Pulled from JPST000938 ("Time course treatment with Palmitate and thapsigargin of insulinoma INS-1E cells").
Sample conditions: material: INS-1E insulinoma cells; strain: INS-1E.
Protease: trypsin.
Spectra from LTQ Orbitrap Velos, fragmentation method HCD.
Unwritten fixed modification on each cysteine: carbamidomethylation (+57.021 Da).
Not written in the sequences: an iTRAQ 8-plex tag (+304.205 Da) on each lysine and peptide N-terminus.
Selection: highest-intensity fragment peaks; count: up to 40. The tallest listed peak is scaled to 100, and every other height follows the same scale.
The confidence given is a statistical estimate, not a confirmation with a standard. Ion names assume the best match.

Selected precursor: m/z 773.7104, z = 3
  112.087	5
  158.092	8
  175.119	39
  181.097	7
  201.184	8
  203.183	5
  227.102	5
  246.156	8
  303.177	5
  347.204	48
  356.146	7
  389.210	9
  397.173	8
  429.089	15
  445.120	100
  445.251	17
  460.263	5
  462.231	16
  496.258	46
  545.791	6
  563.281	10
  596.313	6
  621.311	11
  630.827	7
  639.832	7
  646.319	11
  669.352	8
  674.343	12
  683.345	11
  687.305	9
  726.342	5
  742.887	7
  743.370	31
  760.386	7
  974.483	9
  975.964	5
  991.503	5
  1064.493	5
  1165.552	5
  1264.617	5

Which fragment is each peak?
y1 +R at 175.119 | y2 +A at 246.156 | y3 +T at 347.204 | y4 +D at 462.231 | y5 +T at 563.281 | b3 +SND at 621.311 | b4++ +R at 389.210 | b6 +VD at 991.503 | b6++ at 496.258 | b7++ +V at 545.791 | b8++ +T at 596.313 | b9++ +S at 639.832 | b10++ +S at 683.345 | y1-NH3 at 158.092 | y6-CH4SO at 646.319 | y7-CH4SO at 743.370 | y11-CH4SO at 1165.552 | y12-CH4SO at 1264.617 | b4-NH3 at 760.386 | b6-NH3 at 974.483 | b9-H2O++ at 630.827 | b10-H2O++ at 674.343 | b17-NH3++ at 1064.493 | Imm-R-NH3 at 112.087

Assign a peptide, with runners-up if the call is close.
SNDRVDVTSSFPM[+15.9949]TDTAR (firm)